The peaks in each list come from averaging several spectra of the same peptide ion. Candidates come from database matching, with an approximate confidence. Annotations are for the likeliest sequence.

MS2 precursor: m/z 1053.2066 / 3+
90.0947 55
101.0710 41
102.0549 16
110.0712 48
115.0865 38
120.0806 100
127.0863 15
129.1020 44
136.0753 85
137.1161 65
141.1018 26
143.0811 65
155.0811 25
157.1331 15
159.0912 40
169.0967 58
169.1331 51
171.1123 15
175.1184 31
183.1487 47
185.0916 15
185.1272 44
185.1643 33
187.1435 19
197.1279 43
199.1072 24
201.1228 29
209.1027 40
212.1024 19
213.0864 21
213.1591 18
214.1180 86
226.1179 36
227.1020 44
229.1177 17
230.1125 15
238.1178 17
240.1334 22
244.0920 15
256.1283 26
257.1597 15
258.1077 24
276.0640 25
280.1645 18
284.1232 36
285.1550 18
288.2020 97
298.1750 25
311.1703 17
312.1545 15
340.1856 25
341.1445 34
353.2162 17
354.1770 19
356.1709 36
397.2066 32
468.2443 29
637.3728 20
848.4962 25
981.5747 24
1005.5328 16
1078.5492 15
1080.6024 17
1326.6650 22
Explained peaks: y(1) 175.1184 | y(2) 288.2020 | y(7) 848.4962 | y(9) 1078.5492 | y(11) 1326.6650 | b(2) 143.0811 | b(3) 214.1180 | b(4) 285.1550 | a(2) 115.0865 | a(4) 257.1597 | int TGP-H2O 238.1178 | int AAP 240.1334 | int TGP 256.1283 | int PVT-H2O 280.1645 | int PVT 298.1750 | int AAAP 311.1703 | int PLAD 397.2066 | int PIQE 468.2443 | Q immonium 101.0710 | E immonium 102.0549 | F immonium 120.0806
Suggested sequence: AAAAPVTGPLADDPIQETITFDDFAKVDLR (fairly high, 90%)
Mods: none
Taxon: Escherichia coli
Stretches of unproven order: P5-I19, T20-F21, F24-D28

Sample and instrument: The sample was prepared from Escherichia coli. Precursor fragmentation: HCD.